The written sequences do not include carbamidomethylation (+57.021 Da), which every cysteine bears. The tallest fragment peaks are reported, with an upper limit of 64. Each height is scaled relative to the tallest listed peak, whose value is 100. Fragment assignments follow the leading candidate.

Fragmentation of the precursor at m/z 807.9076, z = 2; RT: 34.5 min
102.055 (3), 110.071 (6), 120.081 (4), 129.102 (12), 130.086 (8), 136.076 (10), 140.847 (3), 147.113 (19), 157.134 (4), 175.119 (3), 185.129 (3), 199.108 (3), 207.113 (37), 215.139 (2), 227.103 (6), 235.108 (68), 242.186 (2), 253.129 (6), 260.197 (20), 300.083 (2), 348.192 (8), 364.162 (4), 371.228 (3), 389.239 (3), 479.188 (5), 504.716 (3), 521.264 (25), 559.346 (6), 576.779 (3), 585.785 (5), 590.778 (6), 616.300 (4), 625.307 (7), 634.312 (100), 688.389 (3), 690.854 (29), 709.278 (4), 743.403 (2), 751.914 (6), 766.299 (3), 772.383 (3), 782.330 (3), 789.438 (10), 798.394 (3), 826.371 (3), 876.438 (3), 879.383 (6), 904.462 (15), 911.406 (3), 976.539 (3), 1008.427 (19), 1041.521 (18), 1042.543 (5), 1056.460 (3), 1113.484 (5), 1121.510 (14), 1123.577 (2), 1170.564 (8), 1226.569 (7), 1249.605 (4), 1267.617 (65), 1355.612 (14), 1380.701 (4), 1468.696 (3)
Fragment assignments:
  147.113 y1 +K
  260.197 y2 +I
  389.239 y3 +E
  559.346 y5 +GL
  688.389 y6 +E
  789.438 y7 +T
  904.462 y8 +D
  1041.521 y9 +H
  521.264 y9 2+
  1170.564 y10 +E
  585.785 y10 2+
  1267.617 y11 +P
  634.312 y11 2+
  1380.701 y12 +L
  690.854 y12 2+
  772.383 y13 2+ +Y
  235.108 b2 +AY
  348.192 b3 +L
  826.371 b7
  1056.460 b9 +TE
  1113.484 b10 +G
  1226.569 b11 +L
  1355.612 b12 +E
  1468.696 b13 +I
  129.102 y1-H2O
  130.086 y1-NH3
  242.186 y2-H2O
  371.228 y3-H2O
  576.779 y10-H2O 2+
  1249.605 y11-H2O
  625.307 y11-H2O 2+
  207.113 a2
  199.108 PE-CO internal
  227.103 PE internal
  364.162 PEH internal
  479.188 PEHD internal
  709.278 PEHDTE internal
  102.055 immonium E
  110.071 immonium H
  136.076 immonium Y
Potential peptides:
1. AYLPEHDTEGLEIK | 99%
PTMs: none | Formula: C72H111N17O25 | Calculated monoisotopic mass: 1613.7937 Da | Explained intensity: 83% | Bond coverage: 13 of 13 | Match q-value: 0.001

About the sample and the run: The proteins underwent trypsin digestion. MS2 spectra: HCD, acquired on Orbitrap Exploris 480.